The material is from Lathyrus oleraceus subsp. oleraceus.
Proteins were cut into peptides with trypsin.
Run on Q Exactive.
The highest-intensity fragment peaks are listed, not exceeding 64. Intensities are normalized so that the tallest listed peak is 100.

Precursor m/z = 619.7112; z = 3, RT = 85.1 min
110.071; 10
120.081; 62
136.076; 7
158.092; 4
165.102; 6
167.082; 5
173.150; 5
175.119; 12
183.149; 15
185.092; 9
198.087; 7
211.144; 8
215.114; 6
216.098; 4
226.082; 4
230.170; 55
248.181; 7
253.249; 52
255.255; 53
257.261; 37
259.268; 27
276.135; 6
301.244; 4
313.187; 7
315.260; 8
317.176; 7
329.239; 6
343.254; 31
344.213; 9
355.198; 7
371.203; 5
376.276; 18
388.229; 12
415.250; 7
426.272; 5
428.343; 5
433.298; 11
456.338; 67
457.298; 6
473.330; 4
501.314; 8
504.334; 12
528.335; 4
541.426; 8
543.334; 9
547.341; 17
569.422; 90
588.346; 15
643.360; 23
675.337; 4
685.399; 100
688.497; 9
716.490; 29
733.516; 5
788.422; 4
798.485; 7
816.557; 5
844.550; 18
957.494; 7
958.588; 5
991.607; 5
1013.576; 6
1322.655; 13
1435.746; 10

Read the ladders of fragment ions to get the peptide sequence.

From precursor m/z 619.7112 and charge 3+, the neutral mass comes to 1856.112 Da.

y series (read from the C-terminus; start 19.018, water plus a proton):
y1 175.119: +156.101 = R
y ion 388.229: +213.110 = possibly G + R, or N + V
y ion 501.314: +113.085 = L/I
y ion 588.346: +87.032 = S
y ion 685.399: +97.053 = P
y ion 798.485: +113.086 = L/I
y ion 1013.576: +215.091 = possibly N + T, or Q + S
Between the last y ion and the whole peptide (MH+): 843.54 = a gap that this step does not resolve

b ions read from the N-terminal end; the starting point is a proton (1.007):
b1 343.254: +342.247 = L/I with the terminal +229.16
b2 456.338: +113.084 = L/I
b3 569.422: +113.084 = L/I
b4 716.490: +147.068 = F
b5 844.550: +128.060 = Q
b6 958.588: +114.038 = N

Given the precursor mass, the b ion at 958.588 and the y ion at 798.485 break bonds that are 101.05 apart: T

Putting the steps together: [TMT6plex]-LLLFQNTLPSL[213.110 Da]R. This is not a full sequence. Each L may be isoleucine.

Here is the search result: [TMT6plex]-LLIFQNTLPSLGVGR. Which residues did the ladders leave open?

Gap 213.110 -> GVG (213.111)
Whole peptide: calculated 1856.109 Da, measured 1856.112.

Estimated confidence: 0.99
Annotated peaks: 175.119 is y1, 388.229 is y4, 501.314 is y5, 588.346 is y6, 685.399 is y7, 798.485 is y8, 1013.576 is y10, 343.254 is b1, 456.338 is b2, 569.422 is b3, 716.490 is b4, 844.550 is b5, 958.588 is b6, 158.092 is y1-NH3, 215.114 is y2-NH3, 371.203 is y4-NH3, 315.260 is a1, 428.343 is a2, 541.426 is a3, 688.497 is a4, 816.557 is a5, 167.082 is int. PS-H2O, 183.149 is int. LP-CO, 185.092 is int. PS, 198.087 is int. NT-H2O, 211.144 is int. LP, 216.098 is int. NT, 276.135 is int. FQ, 355.198 is int. PSLG, 120.081 is F immonium, 230.170 is whole tag